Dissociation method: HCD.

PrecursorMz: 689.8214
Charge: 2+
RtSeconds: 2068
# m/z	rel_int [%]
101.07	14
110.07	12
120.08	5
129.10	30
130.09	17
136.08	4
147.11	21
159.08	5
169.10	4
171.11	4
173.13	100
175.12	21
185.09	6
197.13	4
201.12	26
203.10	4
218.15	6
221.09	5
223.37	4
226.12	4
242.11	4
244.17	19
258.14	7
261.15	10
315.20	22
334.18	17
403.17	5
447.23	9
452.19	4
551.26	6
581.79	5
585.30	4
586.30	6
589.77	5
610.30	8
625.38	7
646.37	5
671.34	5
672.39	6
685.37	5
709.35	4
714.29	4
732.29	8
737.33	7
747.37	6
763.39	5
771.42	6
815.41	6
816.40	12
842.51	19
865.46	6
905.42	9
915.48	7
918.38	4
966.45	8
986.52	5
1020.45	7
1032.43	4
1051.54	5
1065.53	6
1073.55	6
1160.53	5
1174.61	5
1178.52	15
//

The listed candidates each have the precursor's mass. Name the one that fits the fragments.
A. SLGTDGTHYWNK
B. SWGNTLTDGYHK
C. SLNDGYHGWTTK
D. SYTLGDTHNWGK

A (SLGTDGTHYWNK). Looking at matched b and y ions, we get 9 for A, 2 for B, 4 for C and 1 for D.

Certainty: 0.99
Peaks accounted for: 147.11 (y1) | 261.15 (y2) | 447.23 (y3) | 610.30 (y4) | 905.42 (y7) | 1020.45 (y8) | 1178.52 (y10) | 201.12 (b2) | 258.14 (b3) | 129.10 (y1-18) | 130.09 (y1-17) | 173.13 (a2) | 159.08 (internal-GT) | 171.11 (internal-LG) | 110.07 (imm. H) | 136.08 (imm. Y)